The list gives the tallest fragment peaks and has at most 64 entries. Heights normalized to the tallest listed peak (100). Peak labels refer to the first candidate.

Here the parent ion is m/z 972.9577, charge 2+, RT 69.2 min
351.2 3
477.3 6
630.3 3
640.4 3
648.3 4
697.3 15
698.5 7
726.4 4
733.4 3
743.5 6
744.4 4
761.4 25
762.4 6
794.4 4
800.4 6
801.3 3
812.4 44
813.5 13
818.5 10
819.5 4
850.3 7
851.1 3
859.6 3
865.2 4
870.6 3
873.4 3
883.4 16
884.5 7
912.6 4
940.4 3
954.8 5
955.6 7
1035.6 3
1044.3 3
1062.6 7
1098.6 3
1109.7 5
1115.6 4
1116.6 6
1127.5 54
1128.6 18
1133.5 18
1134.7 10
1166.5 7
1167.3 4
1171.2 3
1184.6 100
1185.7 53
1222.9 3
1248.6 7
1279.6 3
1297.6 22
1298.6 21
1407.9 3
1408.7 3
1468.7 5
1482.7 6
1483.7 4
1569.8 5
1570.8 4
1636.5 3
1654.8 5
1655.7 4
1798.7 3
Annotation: 477.3 [y4+]; 640.4 [y5+ +Y]; 697.3 [y6+ +G]; 812.4 [y7+ +N[Deamidated]]; 883.4 [y8+ +A]; 1127.5 [y10+ +PF]; 1184.6 [y11+ +G]; 1297.6 [y12+ +L]; 1482.7 [y14+ +GQ]; 1569.8 [y15+ +S]; 648.3 [b6+]; 761.4 [b7+ +L]; 818.5 [b8+ +G]; 1062.6 [b10+ +PF]; 1133.5 [b11+ +A]; 1248.6 [b12+ +N[Deamidated]]; 1468.7 [b14+ +GY]; 1654.8 [b15+ +W]; 1798.7 [b17+ +GS]; 794.4 [y7-H2O+]; 1166.5 [y11-H2O+]; 1279.6 [y12-H2O+]; 1408.7 [y13-NH3+]; 630.3 [b6-H2O+]; 743.5 [b7-H2O+]; 800.4 [b8-H2O+]; 1115.6 [b11-H2O+]; 1116.6 [b11-NH3+]; 733.4 [a7+]; 698.5 [y6+ isotope]; 762.4 [b7+ isotope]; 801.3 [b8-H2O+ isotope]; 813.5 [y7+ isotope]; 819.5 [b8+ isotope]; 884.5 [y8+ isotope]; 1128.6 [y10+ isotope]; 1167.3 [y11-H2O+ isotope]; 1185.7 [y11+ isotope]; 1298.6 [y12+ isotope]; 1483.7 [y14+ isotope]; 1570.8 [y15+ isotope]; 1655.7 [b15+ isotope]
Plausible peptides:
1. FVESGQLGPFAN[Deamidated]GYWGSK (prob. 0.99)
PTMs: deamidation on N12 | Calculated monoisotopic mass: 1943.9054 Da | Precursor mass error: -2.3 ppm | Intensity explained: 86% | Neutral mass: 1943.901 Da | Residues the ladder does not order: F1-E3, G5-Q6, P9-F10, G16-S17

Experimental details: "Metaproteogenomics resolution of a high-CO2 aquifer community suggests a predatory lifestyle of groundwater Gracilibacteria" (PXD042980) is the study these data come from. Sample details: organism: groundwater microbial community; material: filtered groundwater biomass; setting: high-CO2 cold-water geyser groundwater; extract: SDS protein extract, in-gel tryptic digest. Proteolysis was carried out with trypsin. Instrument = LTQ Orbitrap Elite; fragmentation = CID. Fragment m/z values are accurate only to about 0.5.